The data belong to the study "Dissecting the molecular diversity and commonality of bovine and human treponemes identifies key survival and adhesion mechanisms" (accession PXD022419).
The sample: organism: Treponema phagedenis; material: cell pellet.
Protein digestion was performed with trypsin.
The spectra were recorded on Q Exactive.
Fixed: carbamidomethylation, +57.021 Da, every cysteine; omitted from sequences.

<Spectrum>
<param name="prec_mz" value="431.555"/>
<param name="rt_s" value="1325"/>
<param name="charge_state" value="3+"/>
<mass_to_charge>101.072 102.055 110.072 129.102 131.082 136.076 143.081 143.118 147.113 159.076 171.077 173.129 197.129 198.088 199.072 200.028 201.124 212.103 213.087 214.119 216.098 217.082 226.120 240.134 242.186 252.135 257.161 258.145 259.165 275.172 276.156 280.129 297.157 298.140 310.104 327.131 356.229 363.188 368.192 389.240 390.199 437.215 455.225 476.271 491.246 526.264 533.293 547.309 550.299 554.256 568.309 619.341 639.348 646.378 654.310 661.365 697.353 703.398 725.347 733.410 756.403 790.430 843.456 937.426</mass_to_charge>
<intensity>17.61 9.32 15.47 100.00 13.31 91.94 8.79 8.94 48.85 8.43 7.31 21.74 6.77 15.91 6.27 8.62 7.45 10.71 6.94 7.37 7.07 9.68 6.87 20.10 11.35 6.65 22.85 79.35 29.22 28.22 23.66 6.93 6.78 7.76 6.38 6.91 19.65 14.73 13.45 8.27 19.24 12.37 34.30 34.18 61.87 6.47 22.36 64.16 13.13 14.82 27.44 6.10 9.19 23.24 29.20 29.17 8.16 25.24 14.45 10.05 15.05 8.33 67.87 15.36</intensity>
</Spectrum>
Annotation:
147.113: y1
275.172: y2
390.199: y3
491.246: y4
654.310: y5
725.347: y6
937.426: y8
242.186: b2
356.229: b3
568.309: b5
639.348: b6
129.102: y1-H2O
257.161: y2-H2O
258.145: y2-NH3
550.299: b5-H2O
327.131: int(NPD)
455.225: int(KNPD)
101.072: immonium Q
136.076: immonium Y
Candidates, best first:
1) LKNPDAYTDQK 99%
Modified residues: none | Chemical formula: C56H89N15O20 | Precursor neutral mass: 1291.643 Da | Residues the ladder does not order: L1-K2, P4-D5
Likely co-fragmented peptide: QSVASIEK (2+, m/z 431.24): b2 216.098, y2 276.156, y3 389.240, y4 476.271, y5 547.309, y6 646.378, y7 733.410